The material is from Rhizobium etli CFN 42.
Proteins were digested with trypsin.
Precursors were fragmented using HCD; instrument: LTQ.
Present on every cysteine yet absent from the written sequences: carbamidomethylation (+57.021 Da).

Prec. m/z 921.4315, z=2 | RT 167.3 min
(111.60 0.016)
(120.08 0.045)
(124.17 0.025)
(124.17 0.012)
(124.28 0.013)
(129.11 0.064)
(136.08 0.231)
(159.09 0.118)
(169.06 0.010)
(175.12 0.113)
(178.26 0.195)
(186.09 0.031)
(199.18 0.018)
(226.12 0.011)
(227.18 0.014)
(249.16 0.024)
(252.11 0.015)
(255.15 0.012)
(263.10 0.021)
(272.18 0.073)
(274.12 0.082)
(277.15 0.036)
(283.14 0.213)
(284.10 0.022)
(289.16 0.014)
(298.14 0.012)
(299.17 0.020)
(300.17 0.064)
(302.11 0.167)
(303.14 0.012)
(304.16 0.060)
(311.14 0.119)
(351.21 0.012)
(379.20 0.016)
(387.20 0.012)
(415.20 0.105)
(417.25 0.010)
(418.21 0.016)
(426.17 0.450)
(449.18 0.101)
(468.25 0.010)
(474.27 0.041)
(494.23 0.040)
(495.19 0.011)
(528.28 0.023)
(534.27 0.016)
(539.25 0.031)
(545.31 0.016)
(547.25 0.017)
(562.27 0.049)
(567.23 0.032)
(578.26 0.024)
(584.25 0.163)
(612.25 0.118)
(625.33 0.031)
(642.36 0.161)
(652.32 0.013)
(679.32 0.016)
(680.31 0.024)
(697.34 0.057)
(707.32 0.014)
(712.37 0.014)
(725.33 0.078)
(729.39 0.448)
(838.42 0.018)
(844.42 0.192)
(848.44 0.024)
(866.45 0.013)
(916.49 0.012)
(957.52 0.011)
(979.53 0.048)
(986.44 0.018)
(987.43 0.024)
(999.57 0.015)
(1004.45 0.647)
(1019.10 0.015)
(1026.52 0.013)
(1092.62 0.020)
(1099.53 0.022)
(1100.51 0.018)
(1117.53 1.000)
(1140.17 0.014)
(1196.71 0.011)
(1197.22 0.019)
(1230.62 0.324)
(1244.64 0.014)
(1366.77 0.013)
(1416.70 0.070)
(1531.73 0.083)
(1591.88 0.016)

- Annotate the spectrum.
  120.08: imm. F, 136.08: imm. Y, 159.09: imm. W, 175.12: y1, 199.18: internal II-CO, 226.12: internal PAG, 227.18: internal II, 263.10: internal FD, 272.18: internal WI-CO, 274.12: internal DW-CO, 283.14: a2, 300.17: internal WI, 302.11: internal DW, 304.16: y2, 311.14: b2, 387.20: internal IIC, 415.20: internal DWI, 417.25: y3, 426.17: b3, 449.18: internal FDW, 468.25: internal PAGIE, 474.27: y4, 528.28: y5-NH3, 545.31: y5, 562.27: internal FDWI, 584.25: a4, 612.25: b4, 625.33: y6-NH3, 642.36: y6, 697.34: a5, 707.32: b5-H2O, 712.37: y7-NH3, 725.33: b5, 729.39: y7, 838.42: b6, 844.42: y8, 986.44: y9-H2O, 987.43: y9-NH3, 1004.45: y9, 1099.53: y10-H2O, 1100.51: y10-NH3, 1117.53: y10, 1230.62: y11, 1416.70: y12, 1531.73: y13

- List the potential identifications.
  YFDWIICDSPAGIER
P(correct): 99%
Next best: none close